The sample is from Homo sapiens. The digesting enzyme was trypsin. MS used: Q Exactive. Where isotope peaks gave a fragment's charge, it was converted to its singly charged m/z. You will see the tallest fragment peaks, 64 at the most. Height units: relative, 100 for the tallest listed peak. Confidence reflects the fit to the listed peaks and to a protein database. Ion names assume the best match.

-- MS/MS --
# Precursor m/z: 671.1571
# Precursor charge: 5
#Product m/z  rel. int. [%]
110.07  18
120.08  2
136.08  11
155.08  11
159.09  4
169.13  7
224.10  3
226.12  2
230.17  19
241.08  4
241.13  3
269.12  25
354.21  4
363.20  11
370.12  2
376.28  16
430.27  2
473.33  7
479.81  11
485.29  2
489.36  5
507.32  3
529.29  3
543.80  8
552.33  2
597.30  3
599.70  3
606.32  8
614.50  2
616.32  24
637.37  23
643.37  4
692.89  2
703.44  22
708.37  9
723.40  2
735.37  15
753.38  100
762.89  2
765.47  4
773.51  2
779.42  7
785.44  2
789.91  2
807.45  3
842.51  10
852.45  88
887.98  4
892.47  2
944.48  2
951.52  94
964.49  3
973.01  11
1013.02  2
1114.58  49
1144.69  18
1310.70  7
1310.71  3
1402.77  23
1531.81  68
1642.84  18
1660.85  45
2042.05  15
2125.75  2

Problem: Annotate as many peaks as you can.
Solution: 753.38 [b5], 951.52 [b7], 852.45 [b6], 1531.81 [y10], 1114.58 [b8], 1660.85 [y11], 269.12 [int(PGN)], 616.32 [b4], 637.37 [y8(2+)], 1402.77 [y9], 703.44 [y4], 230.17 [whole tag], 110.07 [immonium H], 1144.69 [y7], 1642.84 [y11-H2O], 376.28 [y1], 735.37 [b5-H2O], 2042.05 [y15], 479.81 [y6(2+)], 973.01 [y14(2+)], 136.08 [immonium Y], 155.08 [int(PG)], 842.51 [y5-NH3], 606.32 [b9(2+)], 1310.70 [b10], 159.09 [immonium W], 529.29 [b3], 964.49 [y14-NH3(2+)], 507.32 [y2], 1013.02 [y15-NH3(2+)], 692.89 [y9-H2O(2+)], 430.27 [y5(2+)], 789.91 [b13(2+)]

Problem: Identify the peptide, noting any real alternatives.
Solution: {"[TMT6plex]-NNASHVVYPVPGNLEEEEWVRPVMK[TMT6plex]": "99%"}

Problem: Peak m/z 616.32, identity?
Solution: Peak at m/z 616.32, assigned b4: the first 4 residues (NNAS), charge 1+.

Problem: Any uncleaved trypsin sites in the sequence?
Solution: None present.

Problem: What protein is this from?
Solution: SWI/SNF complex subunit SMARCC2 (SMARCC2, Q8TAQ2), residues 172 to 196.

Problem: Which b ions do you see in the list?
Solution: b3, b4, b5, b6, b7, b8, b9, b10 and b13.